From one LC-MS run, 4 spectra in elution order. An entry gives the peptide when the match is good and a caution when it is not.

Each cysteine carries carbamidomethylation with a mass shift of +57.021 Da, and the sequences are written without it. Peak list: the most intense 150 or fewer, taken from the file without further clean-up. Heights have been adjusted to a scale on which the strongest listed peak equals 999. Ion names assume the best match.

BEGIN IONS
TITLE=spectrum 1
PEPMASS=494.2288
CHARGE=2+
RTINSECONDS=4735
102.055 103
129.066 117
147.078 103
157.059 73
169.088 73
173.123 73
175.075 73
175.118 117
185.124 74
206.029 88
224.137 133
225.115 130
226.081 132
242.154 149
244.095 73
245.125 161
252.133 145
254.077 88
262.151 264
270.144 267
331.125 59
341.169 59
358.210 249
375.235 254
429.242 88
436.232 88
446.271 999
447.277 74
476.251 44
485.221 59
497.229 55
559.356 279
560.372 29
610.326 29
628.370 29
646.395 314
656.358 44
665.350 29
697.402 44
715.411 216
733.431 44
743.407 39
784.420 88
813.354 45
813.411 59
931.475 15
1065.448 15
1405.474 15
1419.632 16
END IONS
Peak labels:
175.118	y1
262.151	y2
375.235	y3
446.271	y4
559.356	y5
646.395	y6
175.075	b2
813.354	b8
245.125	y2-NH3
358.210	y3-NH3
429.242	y4-NH3
628.370	y6-H2O
715.411	y7-H3PO4
157.059	b2-H2O
244.095	b3-H3PO4
331.125	b4-H3PO4
147.078	a2
485.221	precursor-H2O^2
447.277	y4+i
ID: SSS[Phospho]SLALSR
Match confidence: fair, 70%
Alternative assignments: SS[Phospho]SSLALSR [speculative, 15%]; S[Phospho]SSSLALSR [speculative, 10%]

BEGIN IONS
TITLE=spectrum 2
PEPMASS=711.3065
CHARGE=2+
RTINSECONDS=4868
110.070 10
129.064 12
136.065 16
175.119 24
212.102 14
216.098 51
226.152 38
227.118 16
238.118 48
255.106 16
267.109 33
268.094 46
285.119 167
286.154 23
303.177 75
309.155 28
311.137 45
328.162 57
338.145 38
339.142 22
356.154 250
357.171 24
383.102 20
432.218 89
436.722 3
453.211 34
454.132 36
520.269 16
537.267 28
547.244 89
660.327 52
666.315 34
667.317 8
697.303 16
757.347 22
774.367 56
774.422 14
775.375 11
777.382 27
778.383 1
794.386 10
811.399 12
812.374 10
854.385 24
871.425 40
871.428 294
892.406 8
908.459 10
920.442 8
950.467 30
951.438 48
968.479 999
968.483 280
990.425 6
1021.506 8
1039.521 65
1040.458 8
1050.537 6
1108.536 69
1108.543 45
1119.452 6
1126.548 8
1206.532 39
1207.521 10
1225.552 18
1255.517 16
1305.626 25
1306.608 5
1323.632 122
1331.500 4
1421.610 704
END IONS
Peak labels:
175.119	y1
303.177	y2
432.218	y3
547.244	y4
660.327	y5
774.367	y6
871.428	y7
968.479	y8
1039.521	y9
520.269	y9^2
1206.532	y10
216.098	b2
383.102	b3
454.132	b4
1119.452	b10
286.154	y2-NH3
757.347	y6-NH3
854.385	y7-NH3
950.467	y8-H2O
951.438	y8-NH3
1021.506	y9-H2O
1108.536	y10-H3PO4
285.119	b3-H3PO4
356.154	b4-H3PO4
453.211	b5-H3PO4
777.382	b8-H3PO4
892.406	b9-H3PO4
1421.610	precursor
212.102	internal-PN
309.155	internal-PPN
537.267	internal-PPNLD
775.375	y6+i
778.383	b8-H3PO4+i
ID: TNS[Phospho]APPNLDEQR
Match confidence: firm, 99%
Elemental formula: C54H89N18O25P
Theoretical neutral mass: 1420.5984 Da

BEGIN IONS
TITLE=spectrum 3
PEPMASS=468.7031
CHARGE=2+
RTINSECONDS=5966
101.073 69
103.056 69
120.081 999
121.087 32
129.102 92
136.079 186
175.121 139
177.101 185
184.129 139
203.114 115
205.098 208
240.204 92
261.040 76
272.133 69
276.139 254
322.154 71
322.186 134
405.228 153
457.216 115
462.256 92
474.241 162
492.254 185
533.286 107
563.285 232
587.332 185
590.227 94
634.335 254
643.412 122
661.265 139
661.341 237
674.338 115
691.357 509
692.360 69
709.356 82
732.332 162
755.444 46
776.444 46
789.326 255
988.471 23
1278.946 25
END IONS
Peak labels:
175.121	y1
322.186	y2
590.227	y4
661.265	y5
789.326	y7
205.098	b2
276.139	b3
405.228	y3-H3PO4
492.254	y4-H3PO4
563.285	y5-H3PO4
634.335	y6-H3PO4
691.357	y7-H3PO4
177.101	a2
120.081	imm(F)
692.360	y7-H3PO4+i
ID: FGAAST[Phospho]FR
Match confidence: good, 90%
Alternative assignments: FGAAS[Phospho]TFR [speculative, 10%]
Elemental formula: C39H58N11O14P
Theoretical neutral mass: 935.3902 Da

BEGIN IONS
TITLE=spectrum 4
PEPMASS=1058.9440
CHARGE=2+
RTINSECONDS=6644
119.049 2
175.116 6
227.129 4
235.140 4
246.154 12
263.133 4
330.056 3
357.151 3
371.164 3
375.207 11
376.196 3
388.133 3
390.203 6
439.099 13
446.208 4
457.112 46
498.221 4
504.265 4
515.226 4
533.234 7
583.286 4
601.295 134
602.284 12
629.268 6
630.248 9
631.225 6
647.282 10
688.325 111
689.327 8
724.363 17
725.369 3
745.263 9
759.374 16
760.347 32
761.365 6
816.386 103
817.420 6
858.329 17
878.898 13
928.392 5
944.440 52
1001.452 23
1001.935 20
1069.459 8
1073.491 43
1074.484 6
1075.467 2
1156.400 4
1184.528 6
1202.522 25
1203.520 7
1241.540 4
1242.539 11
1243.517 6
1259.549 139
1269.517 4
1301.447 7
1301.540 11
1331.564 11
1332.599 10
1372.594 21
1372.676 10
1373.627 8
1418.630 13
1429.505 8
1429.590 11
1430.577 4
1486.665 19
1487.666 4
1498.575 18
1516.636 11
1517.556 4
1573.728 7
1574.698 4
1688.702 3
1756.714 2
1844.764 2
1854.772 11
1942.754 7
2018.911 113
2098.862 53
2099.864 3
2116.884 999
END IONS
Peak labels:
175.116	y1
246.154	y2
601.295	y5
688.325	y6
759.374	y7
816.386	y8
944.440	y9
1073.491	y10
1202.522	y11
1259.549	y12
1486.665	y14
1854.772	y17
745.263	b6
858.329	b7
1429.590	b13
1942.754	b18
583.286	y5-H2O
1184.528	y11-H2O
1241.540	y12-H2O
1242.539	y12-NH3
878.898	y17-H3PO4^2
446.208	b4-H2O
533.234	b5-H3PO4
647.282	b6-H3PO4
1075.467	b10-H3PO4
1156.400	b10-NH3
1331.564	b13-H3PO4
1418.630	b14-H3PO4
1498.575	b14-H2O
1844.764	b18-H3PO4
235.140	a2
2116.884	precursor
689.327	y6+i
1203.520	y11+i
1487.666	y14+i
ID: VYSNS[Phospho]NLGEEQGASPEEAR
Match confidence: tentative, 50%
Alternative assignments: VYS[Phospho]NSNLGEEQGASPEEAR [tentative, 45%]; VY[Phospho]SNSNLGEEQGASPEEAR [speculative, 5%]

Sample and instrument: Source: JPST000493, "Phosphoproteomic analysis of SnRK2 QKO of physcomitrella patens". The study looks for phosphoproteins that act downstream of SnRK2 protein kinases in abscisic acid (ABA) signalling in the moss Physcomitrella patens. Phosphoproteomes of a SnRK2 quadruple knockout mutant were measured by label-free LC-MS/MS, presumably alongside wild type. Sample conditions: organism: Physcomitrella patens. Protease used: trypsin. The measurements were made on TripleTOF 5600.